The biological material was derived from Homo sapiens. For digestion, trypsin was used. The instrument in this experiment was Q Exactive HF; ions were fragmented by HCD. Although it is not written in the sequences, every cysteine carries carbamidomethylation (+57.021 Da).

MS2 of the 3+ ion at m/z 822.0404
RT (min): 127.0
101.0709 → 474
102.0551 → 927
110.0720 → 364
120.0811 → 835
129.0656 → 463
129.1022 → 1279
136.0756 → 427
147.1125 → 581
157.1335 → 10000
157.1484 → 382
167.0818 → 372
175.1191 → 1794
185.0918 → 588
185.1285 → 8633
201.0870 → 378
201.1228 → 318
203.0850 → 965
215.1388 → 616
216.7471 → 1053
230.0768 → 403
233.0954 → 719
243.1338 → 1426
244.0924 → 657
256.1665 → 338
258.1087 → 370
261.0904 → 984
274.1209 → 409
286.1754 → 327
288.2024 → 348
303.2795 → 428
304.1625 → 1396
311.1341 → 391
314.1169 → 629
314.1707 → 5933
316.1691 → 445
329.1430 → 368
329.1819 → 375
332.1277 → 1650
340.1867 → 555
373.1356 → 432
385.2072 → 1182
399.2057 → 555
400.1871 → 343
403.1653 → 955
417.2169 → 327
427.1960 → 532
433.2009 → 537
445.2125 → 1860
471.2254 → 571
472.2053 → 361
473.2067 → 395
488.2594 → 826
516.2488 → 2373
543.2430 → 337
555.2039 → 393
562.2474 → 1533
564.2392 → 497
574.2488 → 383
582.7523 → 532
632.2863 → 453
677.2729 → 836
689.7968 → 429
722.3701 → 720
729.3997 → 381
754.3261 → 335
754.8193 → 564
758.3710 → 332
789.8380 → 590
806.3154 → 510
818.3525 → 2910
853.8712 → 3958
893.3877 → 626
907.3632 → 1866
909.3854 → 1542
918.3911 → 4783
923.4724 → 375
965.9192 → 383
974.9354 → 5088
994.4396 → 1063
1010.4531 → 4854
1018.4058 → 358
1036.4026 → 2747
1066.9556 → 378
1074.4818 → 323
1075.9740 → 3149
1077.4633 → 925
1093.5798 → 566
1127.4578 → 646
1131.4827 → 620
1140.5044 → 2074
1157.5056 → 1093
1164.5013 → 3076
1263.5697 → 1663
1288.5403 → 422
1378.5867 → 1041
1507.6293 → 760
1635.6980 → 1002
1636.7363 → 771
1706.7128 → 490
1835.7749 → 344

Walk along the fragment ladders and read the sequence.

Precursor at m/z 822.0404 and 3+, hence neutral mass 2463.099 Da.

y series (read from the C-terminus; start 19.018, water plus a proton):
y1 175.1191: +156.1013 = R
y2 304.1625: +129.0434 = E
y3 433.2009: +129.0384 = E
y4 562.2474: +129.0465 = E
y5 677.2729: +115.0255 = D
y6 806.3154: +129.0425 = E
y7 907.3632: +101.0478 = T
y8 1036.4026: +129.0394 = E
y9 1164.5013: +128.0987 = K
y10 1263.5697: +99.0684 = V
y11 1378.5867: +115.0170 = D
y12 1507.6293: +129.0426 = E
y? 1635.6980: +128.0687 = a gap that may be Q, or A + G (this step gives no order)
y? 1835.7749: +200.0769 = a gap that may be A + E (this step gives no order)
Subtract the last y ion from the whole peptide (MH+): 628.33 = a gap, left open

Reading from the N-terminal end, the b series starts at a proton (1.007):
b2 185.1285: +184.1212 = a gap that may be A + L/I (this step gives no order)
b3 314.1707: +129.0422 = E
b4 445.2125: +131.0418 = M
b5 516.2488: +71.0363 = A
b7 758.3710: +242.1222 = a gap that may be E + L/I, or K + N (this step gives no order)

Given the precursor mass, the b ion at 516.2488 and the y ion at 1835.7749 break bonds that are 113.09 apart: L/I
Given the precursor mass, the b ion at 758.3710 and the y ion at 1835.7749 break bonds that are 129.03 apart: E
Given the precursor mass, the b ion at 758.3710 and the y ion at 1635.6980 break bonds that are 71.04 apart: A

What the steps support is {184.1212}EMALEA{128.0687}EDVKETEDEEER; they leave the rest open. Leu and Ile weigh the same, so both are written L.

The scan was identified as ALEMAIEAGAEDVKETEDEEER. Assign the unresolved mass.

184.1212 = AL (calculated 184.121)
128.0687 = GA (calculated 128.059)
Calculated mass 2463.096 Da; observed 2463.099 Da.

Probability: 99%
What each peak is:
- internal AG-CO, 101.0709
- imm(E), 102.0551
- internal AG, 129.0656
- a2, 157.1335
- y1, 175.1191
- b2, 185.1285
- internal EA, 201.0870
- internal MA, 203.0850
- internal LE-CO, 215.1388
- internal EM-CO, 233.0954
- internal LE, 243.1338
- internal EAG, 258.1087
- internal EM, 261.0904
- a3, 286.1754
- y2, 304.1625
- internal EMA-H2O, 314.1169
- b3, 314.1707
- internal MAI, 316.1691
- internal EAGA, 329.1430
- internal EMA, 332.1277
- internal GAED, 373.1356
- internal AIEA, 385.2072
- a4, 417.2169
- b4-H2O, 427.1960
- y3, 433.2009
- b4, 445.2125
- b5, 516.2488
- y4, 562.2474
- y9²⁺, 582.7523
- y10²⁺, 632.2863
- y5, 677.2729
- y11²⁺, 689.7968
- y12²⁺, 754.3261
- b7, 758.3710
- y13²⁺, 789.8380
- y6, 806.3154
- y14²⁺, 818.3525
- y15²⁺, 853.8712
- y7, 907.3632
- y16-H2O²⁺, 909.3854
- y16²⁺, 918.3911
- y17²⁺, 974.9354
- y18²⁺, 1010.4531
- y8, 1036.4026
- y19²⁺, 1075.9740
- y20-H2O²⁺, 1131.4827
- y20²⁺, 1140.5044
- y9, 1164.5013
- y10, 1263.5697
- y11, 1378.5867
- y12, 1507.6293
- y14, 1635.6980
- y16, 1835.7749